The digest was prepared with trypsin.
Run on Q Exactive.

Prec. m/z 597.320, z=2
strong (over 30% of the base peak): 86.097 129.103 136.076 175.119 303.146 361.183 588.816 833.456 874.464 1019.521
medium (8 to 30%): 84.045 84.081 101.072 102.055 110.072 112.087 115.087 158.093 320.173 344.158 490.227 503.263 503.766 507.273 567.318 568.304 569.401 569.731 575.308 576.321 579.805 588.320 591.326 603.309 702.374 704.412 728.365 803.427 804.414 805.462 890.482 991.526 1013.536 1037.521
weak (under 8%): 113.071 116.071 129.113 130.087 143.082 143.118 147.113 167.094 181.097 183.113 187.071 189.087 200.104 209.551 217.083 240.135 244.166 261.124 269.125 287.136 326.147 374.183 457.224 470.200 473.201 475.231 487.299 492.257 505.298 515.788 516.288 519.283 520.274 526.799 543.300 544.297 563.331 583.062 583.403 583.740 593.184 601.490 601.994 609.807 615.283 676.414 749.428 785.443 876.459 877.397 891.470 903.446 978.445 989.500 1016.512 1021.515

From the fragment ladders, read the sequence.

In neutral form, the 2+ precursor at m/z 597.320 has a mass of 1192.625 Da.

From the C-terminus, the y series, with water plus one proton (19.018) as its origin:
y1 175.119: +156.101 = R
y 361.183: +186.064 = tentatively W, or A + D, or E + G, order unknown
y 490.227: +129.044 = E
y 603.309: +113.082 = L/I
y 702.374: +99.065 = V
y 803.427: +101.053 = T
y 874.464: +71.037 = A
From the final y ion to the whole peptide (MH+): 319.17 = tentatively R + Y, order unknown

b fragments, read from the N-terminus, starting with one proton (1.007):
b2 320.173: +319.166 = tentatively R + Y, order unknown
b4 492.257: +172.084 = tentatively A + T, order unknown
b5 591.326: +99.069 = V
b6 704.412: +113.086 = L/I
b7 833.456: +129.044 = E
b8 890.482: +57.026 = G
b9 1019.521: +129.039 = E
Final b -> MH+ less water: 156.10 = R

What the steps support is [319.166 Da]ATVLEGER; they leave the rest open. I and L are not distinguished.

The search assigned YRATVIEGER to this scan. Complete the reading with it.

319.166: YR, 319.164 by calculation
Total: 1192.620 Da calculated, 1192.625 Da from the precursor.

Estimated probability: 99%
Fragment matches: 175.119 [y1]; 874.464 [y8]; 361.183 [y3]; 303.146 [b2-NH3]; 136.076 [immonium Y]; 833.456 [b7]; 588.816 [prec-H2O²⁺ 13C]; 86.097 [immonium L/I]; 1019.521 [b9]; 588.320 [prec-H2O²⁺]; 803.427 [y7]; 704.412 [b6]; 320.173 [b2]; 603.309 [y5]; 84.045 [immonium E-H2O]; 158.093 [y1-NH3]; 991.526 [a9]; 702.374 [y6]; 344.158 [y3-NH3]; 805.462 [a7]; 591.326 [b5]; 890.482 [b8]; 507.273 [y9-NH3²⁺]; 112.087 [immonium R-NH3]; 1013.536 [y9-NH3]; 490.227 [y4]; 102.055 [immonium E]; 676.414 [a6]; 473.201 [y4-NH3]; 187.071 [int EG]; 475.231 [b4-NH3]; 287.136 [y2-NH3]; 374.183 [b3-NH3]; 515.788 [y9²⁺]; 563.331 [a5]; 129.113 [immonium R]; 492.257 [b4]